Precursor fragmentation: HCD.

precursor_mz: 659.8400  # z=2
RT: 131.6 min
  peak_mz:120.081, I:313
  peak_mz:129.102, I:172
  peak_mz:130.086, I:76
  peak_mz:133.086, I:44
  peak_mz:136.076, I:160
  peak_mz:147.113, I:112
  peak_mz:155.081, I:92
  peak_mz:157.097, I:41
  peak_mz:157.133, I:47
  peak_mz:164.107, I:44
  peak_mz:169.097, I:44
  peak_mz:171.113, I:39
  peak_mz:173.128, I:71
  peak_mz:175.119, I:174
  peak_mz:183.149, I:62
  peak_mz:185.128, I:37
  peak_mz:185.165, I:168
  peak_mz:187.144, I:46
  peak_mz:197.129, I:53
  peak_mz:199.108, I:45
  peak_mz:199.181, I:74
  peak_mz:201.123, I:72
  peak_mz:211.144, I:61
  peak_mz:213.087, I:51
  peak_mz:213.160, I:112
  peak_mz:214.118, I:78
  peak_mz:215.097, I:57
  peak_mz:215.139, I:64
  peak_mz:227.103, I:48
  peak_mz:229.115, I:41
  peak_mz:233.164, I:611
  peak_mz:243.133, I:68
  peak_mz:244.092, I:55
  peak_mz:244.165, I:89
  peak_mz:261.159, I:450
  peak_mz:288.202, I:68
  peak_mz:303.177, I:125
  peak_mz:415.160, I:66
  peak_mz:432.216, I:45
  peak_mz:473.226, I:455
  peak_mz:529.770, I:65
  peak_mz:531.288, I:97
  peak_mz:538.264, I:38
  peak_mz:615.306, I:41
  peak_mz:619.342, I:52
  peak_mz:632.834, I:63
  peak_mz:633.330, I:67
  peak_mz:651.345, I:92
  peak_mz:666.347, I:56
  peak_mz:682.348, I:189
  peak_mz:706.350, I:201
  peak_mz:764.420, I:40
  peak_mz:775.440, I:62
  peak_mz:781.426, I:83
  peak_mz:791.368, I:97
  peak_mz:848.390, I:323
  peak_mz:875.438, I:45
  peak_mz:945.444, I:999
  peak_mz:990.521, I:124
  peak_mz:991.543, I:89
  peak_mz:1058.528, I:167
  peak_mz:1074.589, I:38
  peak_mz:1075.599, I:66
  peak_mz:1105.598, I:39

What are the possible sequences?
FILPGMEVEQR (firm)

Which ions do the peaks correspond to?
y8 945.444
a2 233.164
y8++ 473.226
b2 261.159
y7 848.390
imm F 120.081
y1 175.119
y9 1058.528
y2 303.177
y6 791.368
y4 531.288
PG internal 155.081
EV-CO internal 201.123
y9++ 529.770
LP-CO internal 183.149
LP internal 211.144
y3 432.216
EV internal 229.115